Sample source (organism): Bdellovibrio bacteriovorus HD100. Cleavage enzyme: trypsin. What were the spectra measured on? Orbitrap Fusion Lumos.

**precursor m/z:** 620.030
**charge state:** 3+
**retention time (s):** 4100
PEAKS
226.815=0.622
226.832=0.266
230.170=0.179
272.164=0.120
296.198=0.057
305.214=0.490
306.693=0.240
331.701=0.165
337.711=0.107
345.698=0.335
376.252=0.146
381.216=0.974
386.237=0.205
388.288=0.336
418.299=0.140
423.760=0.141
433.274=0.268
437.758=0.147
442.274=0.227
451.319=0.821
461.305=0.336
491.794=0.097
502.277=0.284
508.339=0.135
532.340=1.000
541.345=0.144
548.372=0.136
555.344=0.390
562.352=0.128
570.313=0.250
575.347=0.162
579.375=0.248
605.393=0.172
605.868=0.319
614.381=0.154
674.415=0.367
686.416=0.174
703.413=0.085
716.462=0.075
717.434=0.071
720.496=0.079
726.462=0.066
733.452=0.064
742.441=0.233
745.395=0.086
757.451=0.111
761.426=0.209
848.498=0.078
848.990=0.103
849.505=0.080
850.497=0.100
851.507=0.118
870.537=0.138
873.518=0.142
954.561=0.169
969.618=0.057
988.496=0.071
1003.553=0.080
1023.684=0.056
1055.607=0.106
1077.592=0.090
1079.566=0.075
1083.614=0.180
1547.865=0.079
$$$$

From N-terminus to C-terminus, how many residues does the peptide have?
10 residues.

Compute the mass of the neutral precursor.
Result 1857.068 Da; calc: (m/z − 1.00728) × 3.

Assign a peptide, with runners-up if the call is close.
[TMTpro]-HTFAIELYQK[TMTpro]
Estimated confidence: 99%

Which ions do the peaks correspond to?
- 451.319: y1
- 579.375: y2
- 742.441: y3
- 442.274: b1
- 272.164: b2(2+)
- 345.698: b3(2+)
- 761.426: b4
- 381.216: b4(2+)
- 437.758: b5(2+)
- 1003.553: b6
- 502.277: b6(2+)
- 562.352: y2-NH3
- 305.214: intact tag

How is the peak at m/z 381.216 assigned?
Peak m/z 381.216 -> b4(2+): the first 4 residues (HTFA), charge 2+.

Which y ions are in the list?
y1, y2 and y3.

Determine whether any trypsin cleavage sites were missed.
The peptide contains none.

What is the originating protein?
Probable bacteriophage integrase or recombinase (xer, Q6MLI4), residues 131 to 140.